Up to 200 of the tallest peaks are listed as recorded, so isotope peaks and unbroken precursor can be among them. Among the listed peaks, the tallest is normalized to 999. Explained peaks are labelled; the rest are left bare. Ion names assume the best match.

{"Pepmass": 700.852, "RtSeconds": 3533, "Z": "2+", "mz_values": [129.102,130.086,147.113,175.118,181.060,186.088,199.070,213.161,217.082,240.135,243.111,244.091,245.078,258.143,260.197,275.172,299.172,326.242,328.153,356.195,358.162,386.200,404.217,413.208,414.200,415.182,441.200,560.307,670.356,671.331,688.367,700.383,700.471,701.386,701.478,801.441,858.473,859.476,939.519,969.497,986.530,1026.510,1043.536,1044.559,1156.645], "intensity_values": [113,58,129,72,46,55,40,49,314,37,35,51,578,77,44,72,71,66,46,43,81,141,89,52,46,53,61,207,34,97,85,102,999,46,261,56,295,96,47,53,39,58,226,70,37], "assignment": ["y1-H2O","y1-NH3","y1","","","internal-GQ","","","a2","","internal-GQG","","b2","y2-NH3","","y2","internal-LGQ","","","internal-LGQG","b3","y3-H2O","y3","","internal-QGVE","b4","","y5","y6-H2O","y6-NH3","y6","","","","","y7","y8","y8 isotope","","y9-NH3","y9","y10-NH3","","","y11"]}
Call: DELGQGLQGVEQK
Probability correct: 0.99
Mods: none; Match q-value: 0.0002; Protein's organism: Rattus norvegicus; Measured neutral mass: 1399.689 Da; Order taken from the database: D1-E2, G9-V10

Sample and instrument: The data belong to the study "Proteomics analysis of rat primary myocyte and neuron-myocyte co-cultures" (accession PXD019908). This one is from Rattus norvegicus. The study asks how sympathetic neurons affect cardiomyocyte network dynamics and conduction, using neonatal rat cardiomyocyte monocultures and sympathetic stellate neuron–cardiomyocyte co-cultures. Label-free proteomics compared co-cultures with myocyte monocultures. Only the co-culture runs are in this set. Recorded for this sample: material: neonatal cardiomyocyte and sympathetic neuron co-culture cells; treatment: co-culture with sympathetic stellate neurons. Digestion was done with trypsin. The instrument used was Q Exactive.